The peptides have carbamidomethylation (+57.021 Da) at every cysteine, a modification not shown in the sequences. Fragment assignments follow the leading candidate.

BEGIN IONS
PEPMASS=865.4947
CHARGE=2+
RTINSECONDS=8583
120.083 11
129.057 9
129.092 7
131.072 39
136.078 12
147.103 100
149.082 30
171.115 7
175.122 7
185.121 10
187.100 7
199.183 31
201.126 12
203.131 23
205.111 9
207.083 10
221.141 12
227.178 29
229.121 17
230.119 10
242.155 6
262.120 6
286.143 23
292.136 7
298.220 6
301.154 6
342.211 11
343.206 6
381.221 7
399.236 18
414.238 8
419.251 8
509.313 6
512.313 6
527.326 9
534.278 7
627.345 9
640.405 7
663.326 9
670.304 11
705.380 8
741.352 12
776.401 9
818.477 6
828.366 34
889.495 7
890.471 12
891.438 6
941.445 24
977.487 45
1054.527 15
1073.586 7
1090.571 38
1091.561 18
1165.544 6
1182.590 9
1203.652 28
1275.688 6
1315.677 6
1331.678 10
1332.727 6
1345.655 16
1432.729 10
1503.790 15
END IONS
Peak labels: y1 (175.122), y3 (419.251), y4 (534.278), y5 (663.326), y6 (776.401), y8 (977.487), y9 (1090.571), y10 (1203.652), y11 (1331.678), y12 (1432.729), y13 (1503.790), b2 (227.178), b3 (298.220), b5 (527.326), b6 (640.405), b5-H2O (509.313), a2 (199.183), ATQ internal (301.154), IATQ internal (414.238)
Top candidate: LIATQLLSNLEDIMR (0.99)
Calculated monoisotopic mass: 1728.9444 Da; From protein: Adhesion G protein-coupled receptor E5 (ADGRE5, P48960); Position in protein: 325-339; Species: Homo sapiens

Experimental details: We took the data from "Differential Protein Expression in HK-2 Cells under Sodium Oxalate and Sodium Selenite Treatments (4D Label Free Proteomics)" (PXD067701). organism=Homo sapiens. Sample conditions: strain: HK-2; material: cells; treatment: sodium oxalate. The protein sample was treated with trypsin for digestion. Instrument: Q Exactive; fragmentation: HCD.